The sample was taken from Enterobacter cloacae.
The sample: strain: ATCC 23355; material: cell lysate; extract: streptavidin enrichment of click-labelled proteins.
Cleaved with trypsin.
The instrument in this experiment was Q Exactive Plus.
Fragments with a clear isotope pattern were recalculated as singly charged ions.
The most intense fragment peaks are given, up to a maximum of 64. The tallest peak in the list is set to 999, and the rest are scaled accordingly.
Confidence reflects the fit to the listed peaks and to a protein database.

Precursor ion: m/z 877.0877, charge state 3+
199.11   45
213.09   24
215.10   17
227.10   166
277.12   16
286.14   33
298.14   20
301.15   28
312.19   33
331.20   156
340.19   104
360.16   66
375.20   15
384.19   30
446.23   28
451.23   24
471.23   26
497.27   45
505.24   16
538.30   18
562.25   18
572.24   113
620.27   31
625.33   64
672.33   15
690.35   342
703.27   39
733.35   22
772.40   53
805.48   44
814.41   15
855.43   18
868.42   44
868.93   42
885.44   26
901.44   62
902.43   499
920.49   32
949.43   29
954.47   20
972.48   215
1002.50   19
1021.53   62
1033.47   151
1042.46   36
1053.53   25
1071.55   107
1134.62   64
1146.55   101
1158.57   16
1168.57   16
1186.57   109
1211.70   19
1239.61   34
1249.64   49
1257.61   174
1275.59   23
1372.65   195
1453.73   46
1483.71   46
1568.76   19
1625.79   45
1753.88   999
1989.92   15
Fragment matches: {"199.11": "internal-PE-CO", "213.09": "internal-PD", "215.10": "y4-NH3++", "227.10": "internal-PE", "277.12": "internal-FE", "286.14": "internal-AVD", "298.14": "internal-APE", "331.20": "y3+", "340.19": "internal-PEI", "360.16": "internal-DPF", "384.19": "b5+", "446.23": "y4+", "471.23": "internal-PEIM", "497.27": "b6+", "538.30": "internal-PAGAIQ", "572.24": "internal-PDPFD", "625.33": "b7+", "690.35": "y6+", "772.40": "b8+", "901.44": "b9+", "902.43": "y8+", "954.47": "b10-H2O+", "972.48": "b10+", "1033.47": "y9+", "1053.53": "b11-H2O+", "1071.55": "b11+", "1146.55": "y10+", "1168.57": "b12-H2O+", "1186.57": "b12+", "1239.61": "b13-H2O+", "1257.61": "b13+", "1275.59": "y11+", "1372.65": "y12+", "1483.71": "b15+"}
Match: SPAGAIQFEAVDAPEIMPDPFDPSK (98%)
Monoisotopic mass: 2628.2418 Da; Matched intensity: 63%; Bonds covered: 16 of 24; Protein: Catalase-peroxidase (katG, A0AAW6S0H9); Organism: Enterobacter cloacae; Residues the ladder does not order: S1-A5, P18-D19, P20-F21, P23-K25